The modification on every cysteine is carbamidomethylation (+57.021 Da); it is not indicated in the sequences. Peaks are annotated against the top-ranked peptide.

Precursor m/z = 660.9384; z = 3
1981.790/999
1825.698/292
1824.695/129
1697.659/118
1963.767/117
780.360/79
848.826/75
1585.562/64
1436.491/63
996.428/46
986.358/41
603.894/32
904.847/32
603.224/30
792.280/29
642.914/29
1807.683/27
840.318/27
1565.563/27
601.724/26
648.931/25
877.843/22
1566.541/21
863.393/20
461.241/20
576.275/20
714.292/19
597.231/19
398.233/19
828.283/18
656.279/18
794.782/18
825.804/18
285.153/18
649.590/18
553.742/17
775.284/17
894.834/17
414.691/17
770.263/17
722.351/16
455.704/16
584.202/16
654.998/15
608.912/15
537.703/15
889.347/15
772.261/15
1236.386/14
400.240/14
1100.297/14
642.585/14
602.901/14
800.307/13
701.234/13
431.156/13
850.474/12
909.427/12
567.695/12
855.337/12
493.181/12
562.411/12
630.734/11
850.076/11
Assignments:
| m/z | ion |
|---|---|
| 461.241 | y3 |
| 576.275 | y4 |
| 780.360 | y6 |
| 909.427 | y7 |
| 996.428 | y8 |
| 1436.491 | y12 |
| 792.280 | y13++ |
| 848.826 | y14++ |
| 1824.695 | y15 |
| 285.153 | b3 |
| 398.233 | b4 |
| 770.263 | b7 |
| 553.742 | y9-H2O++ |
| 1565.563 | y13-H2O |
| 1566.541 | y13-NH3 |
| 840.318 | y14-NH3++ |
| 1807.683 | y15-NH3 |
Best hit: GVQIFDGSQSEGFDWQK with an iron(III) ion in place of three protons (+52.911 Da) (unlocalised)
ID confidence: fairly confident, 90%
Next best: -
Species: Periconia digitata
Neutral mass: 1979.793 Da

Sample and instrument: The sample was taken from Periconia digitata. Sample conditions: strain: Y3 (CNCM I-4278); material: mycelium. Enzyme: trypsin. Spectra from timsTOF Pro.